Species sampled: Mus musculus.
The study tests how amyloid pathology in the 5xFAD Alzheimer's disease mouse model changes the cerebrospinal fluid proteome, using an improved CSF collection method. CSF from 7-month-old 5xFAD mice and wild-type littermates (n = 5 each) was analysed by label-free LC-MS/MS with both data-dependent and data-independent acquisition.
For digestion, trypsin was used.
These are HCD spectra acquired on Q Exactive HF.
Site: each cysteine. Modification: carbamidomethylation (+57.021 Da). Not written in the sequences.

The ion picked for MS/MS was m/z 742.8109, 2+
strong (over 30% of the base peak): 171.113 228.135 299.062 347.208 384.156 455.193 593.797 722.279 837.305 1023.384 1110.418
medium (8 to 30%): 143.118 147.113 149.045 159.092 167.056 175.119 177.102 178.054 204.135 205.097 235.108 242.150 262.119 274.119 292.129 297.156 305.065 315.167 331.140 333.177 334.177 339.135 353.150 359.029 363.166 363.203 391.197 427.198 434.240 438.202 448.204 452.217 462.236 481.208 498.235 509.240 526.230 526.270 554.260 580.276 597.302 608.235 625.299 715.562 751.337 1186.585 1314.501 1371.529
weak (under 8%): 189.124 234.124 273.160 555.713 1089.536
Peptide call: LGGFSWDNCDEGK
How sure: 0.99
Other possibilities: none in contention
PTMs: only the fixed ones; Chemical formula: C63H89N17O23S; Monoisotopic mass: 1483.6038 Da; Intensity explained: 47%; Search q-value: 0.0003; Taxon: Mus musculus; Cleavage: one end was not made by the enzyme; Residues the ladder does not order: none
Peak assignments: 147.113 y1, 204.135 y2, 333.177 y3, 448.204 y4, 608.235 y5, 722.279 y6, 837.305 y7, 1023.384 y8, 1110.418 y9, 555.713 y9^2, 1314.501 y11, 1371.529 y12, 171.113 b2, 228.135 b3, 462.236 b5, 315.167 y3-H2O, 143.118 a2, 434.240 a5, 177.102 internal-GF-CO, 205.097 internal-GF, 235.108 internal-FS, 262.119 internal-GGF, 274.119 internal-SW, 292.129 internal-GFS, 159.092 Imm-W